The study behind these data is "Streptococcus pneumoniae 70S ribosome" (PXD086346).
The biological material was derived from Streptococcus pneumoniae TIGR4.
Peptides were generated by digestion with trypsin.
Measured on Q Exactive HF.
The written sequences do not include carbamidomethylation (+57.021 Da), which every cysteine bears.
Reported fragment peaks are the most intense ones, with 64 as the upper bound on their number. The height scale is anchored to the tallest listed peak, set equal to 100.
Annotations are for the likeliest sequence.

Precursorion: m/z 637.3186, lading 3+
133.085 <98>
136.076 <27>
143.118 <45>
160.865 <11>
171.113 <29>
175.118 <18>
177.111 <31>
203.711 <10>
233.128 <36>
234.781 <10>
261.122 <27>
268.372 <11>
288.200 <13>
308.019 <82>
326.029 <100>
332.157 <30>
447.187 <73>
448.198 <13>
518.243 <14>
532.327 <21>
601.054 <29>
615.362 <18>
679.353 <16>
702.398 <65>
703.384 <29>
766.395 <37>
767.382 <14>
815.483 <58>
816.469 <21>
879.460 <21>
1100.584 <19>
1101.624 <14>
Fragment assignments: immonium Y (136.076); a2 (143.118); b2 (171.113); y1 (175.118); y2 (288.200); y4 (532.327); y5-CH4SO (615.362); y5 (679.353); y6-CH4SO (702.398); y6 (766.395); y7-CH4SO (815.483)
Top candidate: AVEGEPYADVLSM[+15.9949]MLLR
Estimated confidence: 0.85
Modified residues: oxidation on M13 | Chemical formula: C83H136N20O27S2 | Precursor error: +0.8 ppm | Bond coverage: 6 of 16 | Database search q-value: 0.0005 | Protein's organism: Streptococcus pneumoniae | Order taken from the database: A1-V2, E3-L11, M14-L15